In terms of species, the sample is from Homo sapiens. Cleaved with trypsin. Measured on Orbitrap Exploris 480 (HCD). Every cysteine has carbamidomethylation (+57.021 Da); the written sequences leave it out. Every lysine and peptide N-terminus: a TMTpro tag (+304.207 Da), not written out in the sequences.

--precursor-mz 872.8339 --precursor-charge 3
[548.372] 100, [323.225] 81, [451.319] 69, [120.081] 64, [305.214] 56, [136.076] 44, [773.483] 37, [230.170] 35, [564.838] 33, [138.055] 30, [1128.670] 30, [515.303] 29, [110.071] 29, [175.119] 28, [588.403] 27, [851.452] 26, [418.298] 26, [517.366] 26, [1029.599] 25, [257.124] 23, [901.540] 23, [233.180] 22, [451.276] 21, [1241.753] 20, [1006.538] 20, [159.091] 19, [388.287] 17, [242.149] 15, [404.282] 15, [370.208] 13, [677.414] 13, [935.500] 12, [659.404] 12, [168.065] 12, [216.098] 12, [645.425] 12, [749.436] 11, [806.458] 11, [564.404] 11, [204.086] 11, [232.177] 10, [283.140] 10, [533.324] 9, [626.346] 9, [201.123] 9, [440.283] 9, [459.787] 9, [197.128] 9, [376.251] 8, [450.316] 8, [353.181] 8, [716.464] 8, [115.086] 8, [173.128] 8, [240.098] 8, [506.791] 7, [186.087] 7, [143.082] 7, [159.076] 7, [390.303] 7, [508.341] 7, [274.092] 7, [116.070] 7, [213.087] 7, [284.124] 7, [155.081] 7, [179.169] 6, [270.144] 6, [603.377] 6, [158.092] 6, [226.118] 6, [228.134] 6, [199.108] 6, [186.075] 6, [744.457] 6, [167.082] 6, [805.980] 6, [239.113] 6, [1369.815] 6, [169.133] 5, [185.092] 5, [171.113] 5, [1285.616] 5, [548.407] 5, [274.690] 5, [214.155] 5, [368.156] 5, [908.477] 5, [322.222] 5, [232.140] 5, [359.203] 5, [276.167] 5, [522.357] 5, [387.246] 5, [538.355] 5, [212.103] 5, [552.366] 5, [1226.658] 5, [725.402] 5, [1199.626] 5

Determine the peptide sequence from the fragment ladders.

The precursor has m/z 872.8339 and charge 3+, which gives a neutral mass of 2615.480 Da.

The y-ion series, read from the C-terminus, with a start of 19.018 (water plus a proton):
y1 451.319: +432.301 = K(+304.21)
y2 548.372: +97.053 = P
y3 677.414: +129.042 = E
y4 806.458: +129.044 = E
y5 935.500: +129.042 = E
y6 1006.538: +71.038 = A
Final y -> MH+: 1609.95 = a gap, left open

For the b series, read from the N-terminus and start from a proton (1.007):
b1 418.298: +417.291 = L/I with the terminal +304.21
b2 517.366: +99.068 = V
b3 588.403: +71.037 = A
b4 645.425: +57.022 = G
b5 773.483: +128.058 = Q
b6 901.540: +128.057 = Q
b7 1029.599: +128.059 = Q
b8 1128.670: +99.071 = V
b9 1241.753: +113.083 = L/I
b10 1369.815: +128.062 = Q

Given the precursor mass, the b ion at 1369.815 and the y ion at 1006.538 break bonds that are 241.14 apart: possibly L/I + Q (order not shown)

Combined: LVAGQQQVLQ<241.14>AEEEPK. These steps give only the mass of each gap. Leu and Ile weigh the same, so both are written L.

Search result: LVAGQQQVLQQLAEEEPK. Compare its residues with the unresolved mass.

QL accounts for the 241.14 gap (calc. 241.143).
Whole peptide: calculated 2615.478 Da, measured 2615.480.

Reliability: very high
Ions assigned: 451.319 -> y1; 548.372 -> y2; 274.690 -> y2^2; 677.414 -> y3; 806.458 -> y4; 935.500 -> y5; 1006.538 -> y6; 418.298 -> b1; 517.366 -> b2; 588.403 -> b3; 645.425 -> b4; 773.483 -> b5; 901.540 -> b6; 1029.599 -> b7; 1128.670 -> b8; 1241.753 -> b9; 1369.815 -> b10; 659.404 -> y3-H2O; 390.303 -> a1; 228.134 -> int VAG; 257.124 -> int AGQ; 370.208 -> int LQQ; 305.214 -> whole tag